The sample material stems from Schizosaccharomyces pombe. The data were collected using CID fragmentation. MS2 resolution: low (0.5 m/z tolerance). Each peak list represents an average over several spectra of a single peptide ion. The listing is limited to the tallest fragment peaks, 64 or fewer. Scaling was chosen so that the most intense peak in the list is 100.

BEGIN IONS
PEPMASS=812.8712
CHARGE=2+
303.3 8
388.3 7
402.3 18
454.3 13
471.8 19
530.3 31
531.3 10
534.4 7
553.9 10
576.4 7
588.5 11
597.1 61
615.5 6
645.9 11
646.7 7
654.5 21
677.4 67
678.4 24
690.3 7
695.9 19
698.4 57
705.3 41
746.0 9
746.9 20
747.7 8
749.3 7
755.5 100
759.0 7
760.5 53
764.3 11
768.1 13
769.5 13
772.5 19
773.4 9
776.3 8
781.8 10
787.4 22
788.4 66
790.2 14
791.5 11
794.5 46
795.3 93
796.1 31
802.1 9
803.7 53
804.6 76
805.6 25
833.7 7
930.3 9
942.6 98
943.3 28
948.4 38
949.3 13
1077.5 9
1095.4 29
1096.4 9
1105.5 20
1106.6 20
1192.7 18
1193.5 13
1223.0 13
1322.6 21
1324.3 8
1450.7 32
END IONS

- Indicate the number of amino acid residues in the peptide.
  Length: 13 residues.

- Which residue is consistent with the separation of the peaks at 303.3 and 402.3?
  gap=99.0; residue=valine (V); residue mass=99.1

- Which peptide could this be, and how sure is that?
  {"DTTDSYHQFQVQR": "near certain, 99%"}

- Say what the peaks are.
  755.5 → y12++
942.6 → y7
677.4 → y5
788.4 → y6-NH3
597.1 → y9++
803.7 → parent-H2O++
705.3 → y11++
948.4 → b8
1450.7 → b12
530.3 → y4
1095.4 → b9
678.4 → y5 M+1
787.4 → y6-H2O
654.5 → y10++
1322.6 → b11
1105.5 → y8
695.9 → y11-H2O++
471.8 → y7++
1192.7 → y9
402.3 → y3
1193.5 → y9 M+1
949.3 → b8 M+1
531.3 → y4 M+1
930.3 → b8-H2O
1077.5 → b9-H2O
1096.4 → b9 M+1
303.3 → y2